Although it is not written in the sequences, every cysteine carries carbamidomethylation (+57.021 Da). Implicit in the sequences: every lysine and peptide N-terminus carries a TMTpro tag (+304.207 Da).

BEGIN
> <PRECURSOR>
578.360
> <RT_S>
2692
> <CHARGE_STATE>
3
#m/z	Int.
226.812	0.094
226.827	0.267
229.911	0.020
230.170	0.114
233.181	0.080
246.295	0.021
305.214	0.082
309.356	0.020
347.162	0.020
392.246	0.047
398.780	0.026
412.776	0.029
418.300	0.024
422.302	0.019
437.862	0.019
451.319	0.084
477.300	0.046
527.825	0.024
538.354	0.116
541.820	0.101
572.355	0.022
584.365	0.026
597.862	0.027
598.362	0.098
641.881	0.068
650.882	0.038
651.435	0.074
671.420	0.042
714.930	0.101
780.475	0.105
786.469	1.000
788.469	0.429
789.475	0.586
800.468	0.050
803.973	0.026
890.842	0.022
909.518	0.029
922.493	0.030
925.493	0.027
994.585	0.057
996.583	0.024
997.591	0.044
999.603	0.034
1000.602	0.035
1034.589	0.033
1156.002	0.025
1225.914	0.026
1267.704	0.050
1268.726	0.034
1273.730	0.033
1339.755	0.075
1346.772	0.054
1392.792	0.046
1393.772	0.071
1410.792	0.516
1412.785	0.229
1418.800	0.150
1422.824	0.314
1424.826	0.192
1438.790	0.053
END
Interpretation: SKEELSK (highly likely, 85%)
Modifications: only the fixed ones; Elemental formula: C58[13C]21H136N12[15N]6O23; Theoretical neutral mass: 1732.0552 Da; Backbone bonds with an ion: 6 of 6; Neutral mass: 1732.058 Da; Stretches of unproven order: none
Annotated peaks:
305.214: whole tag
392.246: b1
412.776: b2(2+)
451.319: y1
477.300: b3(2+)
538.354: y2
541.820: b4(2+)
572.355: p-18(3+)
598.362: b5(2+)
641.881: b6(2+)
651.435: y3
671.420: y6(2+)
780.475: y4
909.518: y5

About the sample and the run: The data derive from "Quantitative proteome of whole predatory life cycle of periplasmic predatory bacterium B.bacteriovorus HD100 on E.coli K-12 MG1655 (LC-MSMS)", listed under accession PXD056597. Material from Bdellovibrio bacteriovorus HD100 was analysed. Conditions of this sample: strain: HD100 and K-12 MG1655; material: cell pellet; genotype: wild type; medium: Ca/HEPES buffer. Peptides were produced with trypsin as the protease. Which instrument? Orbitrap Fusion Lumos.